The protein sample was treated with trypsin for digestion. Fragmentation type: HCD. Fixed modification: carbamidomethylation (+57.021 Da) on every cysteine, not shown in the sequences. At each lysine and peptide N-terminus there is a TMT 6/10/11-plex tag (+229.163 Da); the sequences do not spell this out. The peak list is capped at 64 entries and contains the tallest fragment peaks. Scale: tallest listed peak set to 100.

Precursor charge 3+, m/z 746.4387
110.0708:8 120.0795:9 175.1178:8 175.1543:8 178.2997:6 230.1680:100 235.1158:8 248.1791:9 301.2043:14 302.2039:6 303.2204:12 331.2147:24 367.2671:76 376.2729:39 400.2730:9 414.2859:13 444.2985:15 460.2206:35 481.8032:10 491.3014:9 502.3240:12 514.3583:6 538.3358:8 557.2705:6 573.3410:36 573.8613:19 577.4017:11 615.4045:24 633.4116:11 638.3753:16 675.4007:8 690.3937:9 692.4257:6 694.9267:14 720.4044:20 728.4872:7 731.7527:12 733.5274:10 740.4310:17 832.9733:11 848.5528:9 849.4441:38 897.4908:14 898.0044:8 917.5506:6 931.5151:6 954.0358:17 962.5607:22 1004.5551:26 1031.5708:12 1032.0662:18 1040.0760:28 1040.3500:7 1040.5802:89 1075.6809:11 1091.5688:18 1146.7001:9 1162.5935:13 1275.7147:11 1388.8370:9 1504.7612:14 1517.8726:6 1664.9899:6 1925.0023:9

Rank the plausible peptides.
1. TLEFELEALNDKK, probability 99%

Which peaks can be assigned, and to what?
376.2729 → y1
733.5274 → y2
367.2671 → y2++
848.5528 → y3
481.8032 → y4++
1075.6809 → y5
538.3358 → y5++
1146.7001 → y6
573.8613 → y6++
638.3753 → y7++
1388.8370 → y8
694.9267 → y8++
1517.8726 → y9
832.9733 → y10++
897.4908 → y11++
954.0358 → y12++
331.2147 → b1
444.2985 → b2
573.3410 → b3
720.4044 → b4
849.4441 → b5
1091.5688 → b7
1162.5935 → b8
1275.7147 → b9
1504.7612 → b11
931.5151 → b12++
303.2204 → a1
740.4310 → precursor-H2O+++
120.0795 → Imm-F
230.1680 → cleaved tag

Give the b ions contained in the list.
b1, b2, b3, b4, b5, b7, b8, b9, b11 and b12.

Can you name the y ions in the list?
y1, y2, y3, y4, y5, y6, y7, y8, y9, y10, y11 and y12.

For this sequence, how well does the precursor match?
That is an error of +0.9 ppm, since the calculated m/z is 746.4381.